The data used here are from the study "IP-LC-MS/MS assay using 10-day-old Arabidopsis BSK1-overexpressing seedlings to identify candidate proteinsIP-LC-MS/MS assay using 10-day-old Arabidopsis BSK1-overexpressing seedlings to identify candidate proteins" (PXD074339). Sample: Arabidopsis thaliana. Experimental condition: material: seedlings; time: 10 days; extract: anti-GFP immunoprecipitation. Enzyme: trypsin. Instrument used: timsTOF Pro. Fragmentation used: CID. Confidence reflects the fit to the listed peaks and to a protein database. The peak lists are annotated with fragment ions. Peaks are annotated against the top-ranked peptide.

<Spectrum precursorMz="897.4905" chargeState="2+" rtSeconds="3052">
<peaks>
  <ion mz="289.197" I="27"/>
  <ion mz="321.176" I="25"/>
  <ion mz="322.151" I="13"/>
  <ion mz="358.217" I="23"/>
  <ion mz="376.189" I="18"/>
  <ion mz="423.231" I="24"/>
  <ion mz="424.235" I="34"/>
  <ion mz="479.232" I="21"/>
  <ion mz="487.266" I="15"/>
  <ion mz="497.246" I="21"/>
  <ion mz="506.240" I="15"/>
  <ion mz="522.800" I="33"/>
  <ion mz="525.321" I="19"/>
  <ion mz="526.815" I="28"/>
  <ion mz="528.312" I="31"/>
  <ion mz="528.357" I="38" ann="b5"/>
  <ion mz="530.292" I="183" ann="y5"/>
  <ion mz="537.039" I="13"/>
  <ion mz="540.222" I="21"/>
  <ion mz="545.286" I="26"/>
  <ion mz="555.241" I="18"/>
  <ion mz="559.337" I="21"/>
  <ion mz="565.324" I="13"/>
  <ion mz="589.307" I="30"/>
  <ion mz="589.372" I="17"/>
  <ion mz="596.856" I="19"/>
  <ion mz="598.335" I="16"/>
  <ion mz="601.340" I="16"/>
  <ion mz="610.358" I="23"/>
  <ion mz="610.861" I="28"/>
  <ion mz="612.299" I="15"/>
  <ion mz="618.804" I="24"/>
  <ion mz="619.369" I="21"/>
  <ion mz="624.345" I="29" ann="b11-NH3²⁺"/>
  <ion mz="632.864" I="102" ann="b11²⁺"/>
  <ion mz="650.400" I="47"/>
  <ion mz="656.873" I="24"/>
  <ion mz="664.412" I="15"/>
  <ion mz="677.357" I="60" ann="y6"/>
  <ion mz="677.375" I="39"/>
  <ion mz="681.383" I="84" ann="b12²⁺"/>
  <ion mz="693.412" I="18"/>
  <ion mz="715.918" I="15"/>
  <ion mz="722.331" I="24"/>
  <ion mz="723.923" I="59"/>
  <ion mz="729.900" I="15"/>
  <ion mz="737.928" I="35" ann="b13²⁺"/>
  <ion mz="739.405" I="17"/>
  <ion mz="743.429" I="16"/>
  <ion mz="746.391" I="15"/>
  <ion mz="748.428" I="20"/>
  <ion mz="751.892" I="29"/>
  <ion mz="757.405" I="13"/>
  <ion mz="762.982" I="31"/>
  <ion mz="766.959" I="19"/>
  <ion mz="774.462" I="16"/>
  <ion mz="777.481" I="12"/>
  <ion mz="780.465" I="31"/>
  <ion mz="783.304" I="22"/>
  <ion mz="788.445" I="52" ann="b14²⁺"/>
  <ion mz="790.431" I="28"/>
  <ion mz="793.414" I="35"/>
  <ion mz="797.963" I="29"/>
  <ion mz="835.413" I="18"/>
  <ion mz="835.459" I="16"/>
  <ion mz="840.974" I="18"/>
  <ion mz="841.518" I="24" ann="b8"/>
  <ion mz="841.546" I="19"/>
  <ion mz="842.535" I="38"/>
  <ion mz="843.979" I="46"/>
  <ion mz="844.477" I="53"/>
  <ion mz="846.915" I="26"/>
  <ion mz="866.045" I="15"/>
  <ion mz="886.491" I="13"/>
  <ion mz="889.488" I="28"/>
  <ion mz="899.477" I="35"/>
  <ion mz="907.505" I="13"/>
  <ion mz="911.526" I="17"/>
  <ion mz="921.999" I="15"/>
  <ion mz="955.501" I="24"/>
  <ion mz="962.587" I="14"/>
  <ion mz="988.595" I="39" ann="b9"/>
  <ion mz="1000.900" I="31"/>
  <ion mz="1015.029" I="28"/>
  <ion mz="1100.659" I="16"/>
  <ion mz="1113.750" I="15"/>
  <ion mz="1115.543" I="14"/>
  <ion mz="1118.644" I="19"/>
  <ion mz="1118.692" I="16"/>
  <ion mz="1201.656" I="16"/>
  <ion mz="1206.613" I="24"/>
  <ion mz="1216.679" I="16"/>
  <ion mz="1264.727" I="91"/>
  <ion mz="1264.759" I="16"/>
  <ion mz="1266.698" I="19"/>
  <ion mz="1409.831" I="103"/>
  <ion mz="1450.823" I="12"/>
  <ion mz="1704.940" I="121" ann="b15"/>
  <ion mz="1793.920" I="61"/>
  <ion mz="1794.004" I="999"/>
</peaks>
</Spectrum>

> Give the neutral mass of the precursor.
Result 1792.966 Da; calc: (m/z − 1.00728) × 2.

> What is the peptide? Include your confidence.
1. KLTGKDVVFEFPITEA, almost certain

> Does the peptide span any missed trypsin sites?
Yes, 2: after K1 and K5.